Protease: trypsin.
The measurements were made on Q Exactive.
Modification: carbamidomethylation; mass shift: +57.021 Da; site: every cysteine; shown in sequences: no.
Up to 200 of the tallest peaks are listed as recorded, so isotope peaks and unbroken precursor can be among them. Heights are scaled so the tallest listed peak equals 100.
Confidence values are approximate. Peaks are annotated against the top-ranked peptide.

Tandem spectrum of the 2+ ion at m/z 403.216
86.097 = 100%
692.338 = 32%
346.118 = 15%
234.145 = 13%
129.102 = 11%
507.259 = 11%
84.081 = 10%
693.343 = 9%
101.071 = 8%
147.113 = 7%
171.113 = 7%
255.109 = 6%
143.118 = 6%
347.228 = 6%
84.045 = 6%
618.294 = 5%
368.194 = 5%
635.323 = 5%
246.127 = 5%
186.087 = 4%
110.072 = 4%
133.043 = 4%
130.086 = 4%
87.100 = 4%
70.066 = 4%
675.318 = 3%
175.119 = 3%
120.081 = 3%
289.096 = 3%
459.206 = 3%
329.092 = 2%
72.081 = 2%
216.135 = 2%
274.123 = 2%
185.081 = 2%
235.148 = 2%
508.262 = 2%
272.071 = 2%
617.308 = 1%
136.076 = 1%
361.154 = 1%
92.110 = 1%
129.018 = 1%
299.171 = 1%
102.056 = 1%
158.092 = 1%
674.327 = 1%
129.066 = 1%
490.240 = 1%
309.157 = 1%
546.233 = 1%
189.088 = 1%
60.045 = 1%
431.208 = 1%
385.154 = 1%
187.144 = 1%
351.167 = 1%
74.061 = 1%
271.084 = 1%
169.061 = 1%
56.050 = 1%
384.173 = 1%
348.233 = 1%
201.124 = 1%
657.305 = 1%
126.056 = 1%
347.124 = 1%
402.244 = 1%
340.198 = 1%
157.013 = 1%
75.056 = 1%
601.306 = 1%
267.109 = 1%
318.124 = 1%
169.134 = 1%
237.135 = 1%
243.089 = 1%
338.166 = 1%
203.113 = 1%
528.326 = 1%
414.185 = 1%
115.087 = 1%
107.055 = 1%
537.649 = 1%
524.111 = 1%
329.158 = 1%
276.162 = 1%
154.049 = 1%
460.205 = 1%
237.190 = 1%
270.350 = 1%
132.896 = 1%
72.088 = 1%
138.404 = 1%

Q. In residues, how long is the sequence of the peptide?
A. The peptide has 7 residues.

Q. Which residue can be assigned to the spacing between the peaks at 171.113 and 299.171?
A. Measured gap 128.058 versus residue mass 128.059: a match to glutamine (Q).

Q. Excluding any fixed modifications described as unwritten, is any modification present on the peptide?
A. No modifications to list.

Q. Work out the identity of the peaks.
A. 147.11: y1 +K; 234.15: y2 +S; 347.23: y3 +L; 507.26: y4 +C; 635.32: y5 +Q; 692.34: y6 +G; 171.11: b2 +IG; 299.17: b3 +Q; 459.21: b4 +C; 129.10: y1-18; 130.09: y1-17; 216.14: y2-18; 617.31: y5-18; 618.29: y5-17; 309.16: y5-18^2; 674.33: y6-18; 675.32: y6-17; 143.12: a2; 431.21: a4; 158.09: internal GQ-28; 186.09: internal GQ; 201.12: internal LS; 246.13: internal CL-28; 274.12: internal CL; 289.10: internal QC; 346.12: internal GQC; 361.15: internal CLS; 60.05: S immonium; 84.05: Q-17 immonium; 84.08: K-17 immonium; 86.10: L/I immonium; 101.07: Q immonium; 133.04: C(cam) immonium; 87.10: L/I immonium 13C; 235.15: y2 13C; 347.12: internal GQC 13C; 348.23: y3 13C; 460.21: b4 13C; 508.26: y4 13C; 693.34: y6 13C

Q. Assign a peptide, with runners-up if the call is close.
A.
* IGQCLSK	85%
* LGQCISK	15%

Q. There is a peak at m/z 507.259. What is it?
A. The peak at m/z 507.259 is y4: the last 4 residues (CLSK), charge 1+.

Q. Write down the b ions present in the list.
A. b2, b3 and b4.

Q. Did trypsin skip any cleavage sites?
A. No missed cleavages.

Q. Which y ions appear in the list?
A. y1, y2, y3, y4, y5 and y6.